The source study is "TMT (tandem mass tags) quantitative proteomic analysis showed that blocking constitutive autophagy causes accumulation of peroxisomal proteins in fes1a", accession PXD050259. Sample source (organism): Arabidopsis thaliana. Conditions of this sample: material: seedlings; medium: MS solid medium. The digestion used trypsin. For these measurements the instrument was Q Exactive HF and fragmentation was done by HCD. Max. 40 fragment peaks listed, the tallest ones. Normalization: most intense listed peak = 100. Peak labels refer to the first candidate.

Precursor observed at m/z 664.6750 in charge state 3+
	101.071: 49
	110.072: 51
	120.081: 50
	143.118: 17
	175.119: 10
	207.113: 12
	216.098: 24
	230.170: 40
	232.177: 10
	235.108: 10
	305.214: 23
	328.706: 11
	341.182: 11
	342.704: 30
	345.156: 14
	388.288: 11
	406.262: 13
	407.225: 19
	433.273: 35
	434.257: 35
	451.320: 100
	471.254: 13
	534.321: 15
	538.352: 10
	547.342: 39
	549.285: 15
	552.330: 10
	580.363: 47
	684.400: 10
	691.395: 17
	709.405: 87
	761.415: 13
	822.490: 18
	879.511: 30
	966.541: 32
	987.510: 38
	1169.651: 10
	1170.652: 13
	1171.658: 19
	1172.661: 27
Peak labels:
m/z 175.119: y1
m/z 434.257: b1
m/z 547.342: b2
m/z 684.400: b3
m/z 342.704: b3++
m/z 407.225: b4++
m/z 471.254: b5++
m/z 761.415: y7-CH4SO
m/z 987.510: y9-CH4SO
m/z 406.262: a1
m/z 101.071: Imm-Q
m/z 110.072: Imm-H
m/z 305.214: cleaved tag
Call: [TMTpro]-EIHEQPESLTTTM[Oxidation]R
ID confidence: 90%
Mods: a TMTpro tag on the N-terminus and oxidation on M13; Intensity explained: 33%; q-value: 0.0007; Taxon: Arabidopsis thaliana; Order taken from the database: P6-M13